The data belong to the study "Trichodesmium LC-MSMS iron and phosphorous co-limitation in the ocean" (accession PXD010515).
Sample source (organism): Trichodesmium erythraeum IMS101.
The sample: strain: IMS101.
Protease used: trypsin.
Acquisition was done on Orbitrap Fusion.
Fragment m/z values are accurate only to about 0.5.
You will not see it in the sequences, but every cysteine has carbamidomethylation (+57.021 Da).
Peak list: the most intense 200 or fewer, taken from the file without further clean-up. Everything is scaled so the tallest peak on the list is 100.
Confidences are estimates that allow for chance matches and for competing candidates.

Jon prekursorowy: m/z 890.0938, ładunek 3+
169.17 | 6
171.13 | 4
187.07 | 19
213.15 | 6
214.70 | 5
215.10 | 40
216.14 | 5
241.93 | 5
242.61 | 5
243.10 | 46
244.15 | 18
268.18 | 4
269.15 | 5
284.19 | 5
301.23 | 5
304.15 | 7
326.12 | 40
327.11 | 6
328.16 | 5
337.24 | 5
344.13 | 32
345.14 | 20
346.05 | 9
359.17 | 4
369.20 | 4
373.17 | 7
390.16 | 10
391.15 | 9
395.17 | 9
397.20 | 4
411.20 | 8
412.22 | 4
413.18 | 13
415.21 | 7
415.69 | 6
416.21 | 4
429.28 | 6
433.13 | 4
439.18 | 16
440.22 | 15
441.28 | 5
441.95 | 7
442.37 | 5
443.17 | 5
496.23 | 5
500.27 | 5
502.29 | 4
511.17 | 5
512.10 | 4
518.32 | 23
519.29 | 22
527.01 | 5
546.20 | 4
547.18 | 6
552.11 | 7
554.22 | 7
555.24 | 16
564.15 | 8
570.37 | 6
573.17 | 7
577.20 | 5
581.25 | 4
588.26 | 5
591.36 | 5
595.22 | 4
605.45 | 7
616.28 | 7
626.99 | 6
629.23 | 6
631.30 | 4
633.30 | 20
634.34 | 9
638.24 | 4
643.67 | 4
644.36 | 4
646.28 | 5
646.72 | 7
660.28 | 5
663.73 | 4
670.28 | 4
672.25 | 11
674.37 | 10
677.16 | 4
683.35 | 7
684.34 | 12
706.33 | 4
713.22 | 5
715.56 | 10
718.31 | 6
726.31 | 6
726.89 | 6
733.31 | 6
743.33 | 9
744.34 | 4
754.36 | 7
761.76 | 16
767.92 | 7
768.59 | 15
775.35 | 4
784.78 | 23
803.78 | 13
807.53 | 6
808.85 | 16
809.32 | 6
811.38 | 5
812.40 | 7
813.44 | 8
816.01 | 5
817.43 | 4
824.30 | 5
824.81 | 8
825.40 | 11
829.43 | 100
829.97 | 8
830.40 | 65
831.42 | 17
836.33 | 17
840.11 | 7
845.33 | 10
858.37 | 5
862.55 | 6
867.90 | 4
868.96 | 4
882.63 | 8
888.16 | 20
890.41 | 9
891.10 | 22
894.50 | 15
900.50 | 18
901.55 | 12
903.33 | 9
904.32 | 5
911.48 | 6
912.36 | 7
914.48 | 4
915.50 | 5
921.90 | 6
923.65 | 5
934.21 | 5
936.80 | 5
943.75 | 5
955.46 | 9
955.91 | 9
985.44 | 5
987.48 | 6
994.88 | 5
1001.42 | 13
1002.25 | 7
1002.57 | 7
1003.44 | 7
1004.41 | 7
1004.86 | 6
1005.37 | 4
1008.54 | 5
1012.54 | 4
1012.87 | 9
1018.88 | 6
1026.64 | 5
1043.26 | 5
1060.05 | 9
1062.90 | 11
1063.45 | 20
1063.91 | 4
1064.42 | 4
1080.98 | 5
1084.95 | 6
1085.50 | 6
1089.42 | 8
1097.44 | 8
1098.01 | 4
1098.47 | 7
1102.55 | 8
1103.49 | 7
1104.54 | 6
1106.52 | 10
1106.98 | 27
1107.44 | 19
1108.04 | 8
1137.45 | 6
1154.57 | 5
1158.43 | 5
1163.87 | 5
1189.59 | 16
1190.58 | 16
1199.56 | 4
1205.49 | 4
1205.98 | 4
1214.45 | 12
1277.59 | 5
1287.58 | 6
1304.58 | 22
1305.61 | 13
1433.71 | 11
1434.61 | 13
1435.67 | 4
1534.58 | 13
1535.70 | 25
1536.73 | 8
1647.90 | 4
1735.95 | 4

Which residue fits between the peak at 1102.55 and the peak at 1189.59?
Here the gap is 87.04, a match for serine (S) with its residue mass of 87.03.

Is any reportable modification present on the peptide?
The answer is no.

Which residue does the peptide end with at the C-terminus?
Lysine [K].

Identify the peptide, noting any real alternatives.
IETLSTDSSSLTEDSTTAPVDKNEK (high, 99%)

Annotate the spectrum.
y7 (829.43), b2 (243.10), a2 (215.10), b3-H2O (326.12), b3 (344.13), y21²⁺ (1106.98), y4 (518.32), y12 (1304.58), y5 (633.30), y20²⁺ (1063.45), y8 (900.50), y11 (1189.59), b4-H2O (439.18), y14 (1534.58), y12 iso1 (1305.61), y9 (1001.42), y8 iso1 (901.55), b16-H2O²⁺ (825.40), y13 (1433.71), y3 (390.16), y5 iso1 (634.34), y19²⁺ (1012.87), y10 (1102.55), y10 iso1 (1103.49), y9 iso1 (1002.25), y7-H2O (811.38), y4-H2O (500.27), y16²⁺ (867.90)

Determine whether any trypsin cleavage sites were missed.
1 skipped, after K22.

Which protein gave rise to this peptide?
DUF3086 domain-containing protein (Tery_3051, Q10ZX5), residues 42 to 66.

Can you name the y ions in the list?
y3, y4, y5, y7, y8, y9, y10, y11, y12, y13, y14, y16, y19, y20 and y21.